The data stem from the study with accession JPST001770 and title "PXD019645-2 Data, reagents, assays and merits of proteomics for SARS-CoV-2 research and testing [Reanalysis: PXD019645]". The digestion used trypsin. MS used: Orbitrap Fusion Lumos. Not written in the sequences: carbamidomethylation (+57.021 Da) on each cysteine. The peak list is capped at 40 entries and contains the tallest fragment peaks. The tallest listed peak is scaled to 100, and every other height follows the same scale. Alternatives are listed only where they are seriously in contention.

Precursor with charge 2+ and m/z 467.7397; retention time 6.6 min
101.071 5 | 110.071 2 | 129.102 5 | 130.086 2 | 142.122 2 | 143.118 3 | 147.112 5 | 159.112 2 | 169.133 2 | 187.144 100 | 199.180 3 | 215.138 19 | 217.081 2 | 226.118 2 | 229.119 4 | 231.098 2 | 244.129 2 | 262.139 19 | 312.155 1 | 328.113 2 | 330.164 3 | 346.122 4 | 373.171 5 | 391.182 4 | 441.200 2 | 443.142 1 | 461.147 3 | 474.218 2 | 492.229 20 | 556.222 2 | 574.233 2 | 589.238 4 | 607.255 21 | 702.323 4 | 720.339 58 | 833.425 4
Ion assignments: {"y1": 147.112, "y2": 262.139, "y3": 391.182, "y4": 492.229, "y5": 607.255, "y6": 720.339, "y7": 833.425, "b2": 215.138, "y1-18": 129.102, "y1-17": 130.086, "y2-18": 244.129, "y3-18": 373.171, "y4-18": 474.218, "y6-18": 702.323, "a2": 187.144, "internal DT": 217.081, "internal LD": 229.119, "internal TE": 231.098, "internal LDT-18": 312.155, "internal DTE-18": 328.113, "internal LDT": 330.164, "internal DTE": 346.122, "internal DTED": 461.147}
Candidate sequences:
1. TLLDTEDK (confident, 99%)
Mods: none
Theoretical neutral mass: 933.4655 Da
Mass error: -0.7 ppm
Explained intensity: 90%
Bond coverage: 7 of 7
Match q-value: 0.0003
Measured neutral mass: 933.465 Da
Stretches of unproven order: none